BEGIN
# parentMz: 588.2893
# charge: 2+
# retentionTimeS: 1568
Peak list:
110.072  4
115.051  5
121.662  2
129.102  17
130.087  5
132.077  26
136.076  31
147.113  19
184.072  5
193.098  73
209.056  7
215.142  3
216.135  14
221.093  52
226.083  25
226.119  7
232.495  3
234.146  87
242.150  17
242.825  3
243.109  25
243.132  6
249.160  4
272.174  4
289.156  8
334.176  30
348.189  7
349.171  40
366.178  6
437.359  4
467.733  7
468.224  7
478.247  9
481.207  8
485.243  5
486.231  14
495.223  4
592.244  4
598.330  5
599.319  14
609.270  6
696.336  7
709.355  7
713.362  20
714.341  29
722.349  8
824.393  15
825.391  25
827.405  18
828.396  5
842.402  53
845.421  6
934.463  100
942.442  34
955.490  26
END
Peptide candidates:
1. GYIQDLHN(+0.98)SK (confidence 90%)
2. GYIQ(+0.98)DLHNSK (confidence 10%)
The fragments leave the site open.
Molecular formula: C51H78N14O18
Calculated monoisotopic mass: 1174.5619 Da
Measured neutral mass: 1174.564 Da
Residues the ladder does not order: G1-Y2
Interpreted peaks, taking the likeliest candidate: 147.113: y1, 234.146: y2, 349.171: y3, 486.231: y4, 599.319: y5, 714.341: y6, 842.402: y7, 955.490: y8, 478.247: y8++, 221.093: b2, 334.176: b3, 827.405: b7, 942.442: b8, 129.102: y1-H2O, 130.087: y1-NH3, 216.135: y2-H2O, 468.224: y4-H2O, 696.336: y6-H2O, 824.393: y7-H2O, 193.098: a2, 242.150: internal IQ, 366.178: internal DLH, 481.207: internal DLHN(+0.98), 110.072: imm. H, 136.076: imm. Y

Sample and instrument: The sample derives from Homo sapiens. Proteolytic enzyme: trypsin. MS/MS fragmentation: HCD.